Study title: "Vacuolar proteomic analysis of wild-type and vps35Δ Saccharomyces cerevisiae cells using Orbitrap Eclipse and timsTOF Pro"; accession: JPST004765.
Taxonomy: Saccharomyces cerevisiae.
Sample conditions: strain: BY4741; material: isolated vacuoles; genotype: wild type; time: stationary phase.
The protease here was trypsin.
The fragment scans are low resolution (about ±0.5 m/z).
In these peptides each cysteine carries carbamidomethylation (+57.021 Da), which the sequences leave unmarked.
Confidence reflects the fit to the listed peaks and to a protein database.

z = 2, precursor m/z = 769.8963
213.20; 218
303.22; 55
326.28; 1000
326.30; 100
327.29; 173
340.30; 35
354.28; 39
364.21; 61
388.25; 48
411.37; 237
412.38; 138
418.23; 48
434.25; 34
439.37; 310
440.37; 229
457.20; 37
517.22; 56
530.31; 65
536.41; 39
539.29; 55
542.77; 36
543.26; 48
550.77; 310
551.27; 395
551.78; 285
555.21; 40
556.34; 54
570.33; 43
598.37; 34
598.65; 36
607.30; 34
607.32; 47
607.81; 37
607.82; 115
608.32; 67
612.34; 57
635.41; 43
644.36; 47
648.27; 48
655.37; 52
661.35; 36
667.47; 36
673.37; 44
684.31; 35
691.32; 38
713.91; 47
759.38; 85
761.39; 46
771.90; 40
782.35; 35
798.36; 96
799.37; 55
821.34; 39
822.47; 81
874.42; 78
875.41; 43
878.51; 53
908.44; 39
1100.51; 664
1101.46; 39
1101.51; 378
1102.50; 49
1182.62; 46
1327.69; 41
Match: LVLIPEDDNLNHF
Posterior probability: 0.99
Modifications: none
Calculated mass: 1537.7777 Da
Precursor error: +0.3 ppm
Share of listed intensity explained: 47%
Bond coverage: 9 of 12
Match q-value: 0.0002
Protein match: Sporulation protein RMD8 (RMD8, P43620)
Organism: Saccharomyces cerevisiae
Stretches of unproven order: L1-V2, L10-N11, H12-F13
Interpreted peaks: 213.20 = b2; 303.22 = y2; 326.28 = b3; 411.37 = a4; 439.37 = b4; 530.31 = y4; 536.41 = b5; 550.77 = y9^2+; 607.32 = y10^2+; 644.36 = y5; 759.38 = y6; 874.42 = y7; 875.41 = y7 isotope; 1100.51 = y9; 1101.46 = y9 isotope